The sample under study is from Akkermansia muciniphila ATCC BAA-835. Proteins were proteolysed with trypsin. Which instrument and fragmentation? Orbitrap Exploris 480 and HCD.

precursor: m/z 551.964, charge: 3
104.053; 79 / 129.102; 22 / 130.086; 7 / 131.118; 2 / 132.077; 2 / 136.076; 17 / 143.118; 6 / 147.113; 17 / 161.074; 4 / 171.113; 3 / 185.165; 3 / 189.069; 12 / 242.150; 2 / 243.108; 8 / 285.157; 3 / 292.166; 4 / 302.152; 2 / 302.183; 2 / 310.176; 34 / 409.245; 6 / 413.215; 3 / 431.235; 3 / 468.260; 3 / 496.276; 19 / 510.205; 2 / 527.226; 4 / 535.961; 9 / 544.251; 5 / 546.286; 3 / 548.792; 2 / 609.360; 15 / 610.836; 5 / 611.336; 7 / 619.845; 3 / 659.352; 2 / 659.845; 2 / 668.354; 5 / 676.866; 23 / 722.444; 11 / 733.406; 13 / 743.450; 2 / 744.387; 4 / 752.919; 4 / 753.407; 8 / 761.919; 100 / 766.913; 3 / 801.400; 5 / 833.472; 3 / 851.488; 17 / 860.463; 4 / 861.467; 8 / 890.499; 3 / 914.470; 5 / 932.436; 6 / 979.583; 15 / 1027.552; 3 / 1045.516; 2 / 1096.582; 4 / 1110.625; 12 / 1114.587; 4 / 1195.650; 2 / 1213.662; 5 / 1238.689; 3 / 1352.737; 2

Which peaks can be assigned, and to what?
104.053 (M immonium) | 129.102 (y1-H2O) | 130.086 (y1-NH3) | 136.076 (Y immonium) | 143.118 (GL-CO internal) | 147.113 (y1) | 161.074 (a2) | 171.113 (GL internal) | 189.069 (b2) | 243.108 (NQ internal) | 285.157 (GLN internal) | 292.166 (y2-H2O) | 302.152 (b3) | 310.176 (y2) | 409.245 (y3) | 413.215 (GLNQ internal) | 496.276 (y4) | 527.226 (b5-NH3) | 544.251 (b5) | 546.286 (p-NH3^3) | 609.360 (y5) | 610.836 (y10-H2O^2) | 611.336 (y10-NH3^2) | 619.845 (y10^2) | 668.354 (y11-NH3^2) | 676.866 (y11^2) | 722.444 (y6) | 733.406 (y12^2) | 752.919 (y13-H2O^2) | 753.407 (y13-NH3^2) | 761.919 (y13^2) | 833.472 (y7-H2O) | 851.488 (y7) | 932.436 (b8) | 979.583 (y8) | 1045.516 (b9) | 1110.625 (y9) | 1238.689 (y10) | 1352.737 (y11)

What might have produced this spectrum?
1. MGLNQMKEILSVYK (confidence 99%)